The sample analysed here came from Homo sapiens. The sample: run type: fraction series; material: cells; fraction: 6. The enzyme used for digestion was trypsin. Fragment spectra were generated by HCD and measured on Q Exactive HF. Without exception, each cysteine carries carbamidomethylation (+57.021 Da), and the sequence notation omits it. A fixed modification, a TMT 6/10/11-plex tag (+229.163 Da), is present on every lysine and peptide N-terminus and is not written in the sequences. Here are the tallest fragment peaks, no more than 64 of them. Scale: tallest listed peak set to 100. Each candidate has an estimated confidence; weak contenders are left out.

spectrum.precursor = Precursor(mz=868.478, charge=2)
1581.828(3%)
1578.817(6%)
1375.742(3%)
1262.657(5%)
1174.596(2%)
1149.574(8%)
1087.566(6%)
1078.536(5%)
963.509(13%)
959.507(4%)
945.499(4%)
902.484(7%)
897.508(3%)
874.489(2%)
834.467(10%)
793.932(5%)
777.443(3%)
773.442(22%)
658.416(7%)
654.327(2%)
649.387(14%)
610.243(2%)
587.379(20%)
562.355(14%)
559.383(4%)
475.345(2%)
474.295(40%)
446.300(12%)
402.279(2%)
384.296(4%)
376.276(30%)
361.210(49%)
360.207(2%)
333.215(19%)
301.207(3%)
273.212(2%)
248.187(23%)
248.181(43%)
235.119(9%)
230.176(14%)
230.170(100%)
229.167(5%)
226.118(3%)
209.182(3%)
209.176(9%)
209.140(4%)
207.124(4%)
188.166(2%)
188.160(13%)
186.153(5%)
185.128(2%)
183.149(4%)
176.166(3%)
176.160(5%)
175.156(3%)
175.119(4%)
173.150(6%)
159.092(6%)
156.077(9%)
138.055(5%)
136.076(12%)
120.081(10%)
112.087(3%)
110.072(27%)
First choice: MLLADQ(deam)GQSWK [0.99]
Modified residues: deamidation on Q6 | Monoisotopic mass: 1734.9380 Da | Matched intensity: 61% | Neutral mass: 1734.941 Da | Residues the ladder does not order: none
Fragment annotation: imm. W (159.092); internal LA (185.128); tag ion (230.170); a1 (333.215); b1 (361.210); y1 (376.276); a2 (446.300); b2 (474.295); a3 (559.383); y2 (562.355); b3 (587.379); y3 (649.387); b4 (658.416); b5 (773.442); y4 (777.443); y5 (834.467); a6 (874.489); b6 (902.484); y6-18 (945.499); b7 (959.507); y6 (963.509); y7 (1078.536); b8 (1087.566); y8 (1149.574); b9 (1174.596); y9 (1262.657); y10 (1375.742)